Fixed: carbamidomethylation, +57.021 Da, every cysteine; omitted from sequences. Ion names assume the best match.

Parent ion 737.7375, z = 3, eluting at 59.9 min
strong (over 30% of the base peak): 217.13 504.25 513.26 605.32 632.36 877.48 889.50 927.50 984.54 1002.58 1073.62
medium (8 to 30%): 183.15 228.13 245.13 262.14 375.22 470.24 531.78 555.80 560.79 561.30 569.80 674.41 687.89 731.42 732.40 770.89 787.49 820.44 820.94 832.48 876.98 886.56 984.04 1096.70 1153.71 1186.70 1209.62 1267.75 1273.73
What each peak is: 217.13 -> a2; 228.13 -> int. LGG; 245.13 -> b2; 262.14 -> y2; 375.22 -> y3; 504.25 -> b10-H2O^2; 513.26 -> b10^2; 560.79 -> b11-H2O^2; 569.80 -> b11^2; 605.32 -> b12^2; 632.36 -> y6; 731.42 -> y7; 820.44 -> y17^2; 820.94 -> y17^2 isotope; 832.48 -> y8; 876.98 -> y18^2; 889.50 -> y9; 927.50 -> y19^2; 984.04 -> y20^2; 984.54 -> y20^2 isotope; 1002.58 -> y10; 1073.62 -> y11; 1186.70 -> y12; 1209.62 -> b12; 1273.73 -> y13
Assignment: FPLTLGGDHSIAIGTVSAVLDK - high
Mods: none
Calculated mass: 2210.1947 Da
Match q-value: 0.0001
From protein: Arginase (CAR1, P00812)
Protein positions: 115-136
Order not fixed by the main ion series: F1-P2, G6-H9, S17-V19, D21-K22

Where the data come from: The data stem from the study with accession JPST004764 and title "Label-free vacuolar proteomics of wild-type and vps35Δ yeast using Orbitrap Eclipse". In terms of species, the sample is from Saccharomyces cerevisiae. The sample: strain: BY4741; material: isolated vacuoles; genotype: vps35 deletion; time: stationary phase. Enzymatic digestion was performed using trypsin. Peptides were fragmented with HCD and the spectra were recorded on Orbitrap Eclipse.